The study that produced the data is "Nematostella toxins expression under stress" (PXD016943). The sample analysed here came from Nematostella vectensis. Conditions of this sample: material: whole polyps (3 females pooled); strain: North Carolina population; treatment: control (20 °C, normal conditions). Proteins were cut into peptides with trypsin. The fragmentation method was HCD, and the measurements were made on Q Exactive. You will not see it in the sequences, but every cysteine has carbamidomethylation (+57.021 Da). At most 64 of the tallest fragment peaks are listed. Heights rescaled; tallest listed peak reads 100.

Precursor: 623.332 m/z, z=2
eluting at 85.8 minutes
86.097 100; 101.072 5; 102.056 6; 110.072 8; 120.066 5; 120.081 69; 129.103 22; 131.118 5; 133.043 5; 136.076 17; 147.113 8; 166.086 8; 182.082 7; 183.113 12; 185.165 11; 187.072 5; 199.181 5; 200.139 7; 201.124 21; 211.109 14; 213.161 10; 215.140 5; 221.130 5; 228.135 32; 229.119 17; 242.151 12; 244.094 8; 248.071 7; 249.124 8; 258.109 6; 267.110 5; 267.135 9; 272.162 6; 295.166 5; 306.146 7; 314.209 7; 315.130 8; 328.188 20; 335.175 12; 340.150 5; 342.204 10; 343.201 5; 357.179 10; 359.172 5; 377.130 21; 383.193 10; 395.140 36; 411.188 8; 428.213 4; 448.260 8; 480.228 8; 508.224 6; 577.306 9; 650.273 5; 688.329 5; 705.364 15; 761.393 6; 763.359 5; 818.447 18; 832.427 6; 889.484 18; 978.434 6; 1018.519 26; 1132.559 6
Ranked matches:
1) LNEALQELGMK	high
Explained intensity: 44%
Bonds covered: 9 of 10
Protein: Serpin domain-containing protein (NEMVEDRAFT_v1g122048, A7SKW7)
Residues: 274-284
Species: Nematostella vectensis
Precursor neutral mass: 1244.649 Da
Peak identities: 86.097 is imm L/I, 228.135 is b2+, 1018.519 is y9+, 129.103 is y1-H2O+, 889.484 is y8+, 818.447 is y7+, 705.364 is y6+, 211.109 is b2-NH3+, 335.175 is y3+, 357.179 is b3+, 577.306 is y5+, 147.113 is y1+, 411.188 is b4-NH3+, 315.130 is int(NEA), 448.260 is y4+, 200.139 is a2+, 102.056 is imm E, 1132.559 is y10+, 688.329 is y6-NH3+, 101.072 is imm Q, 340.150 is b3-NH3+, 428.213 is b4+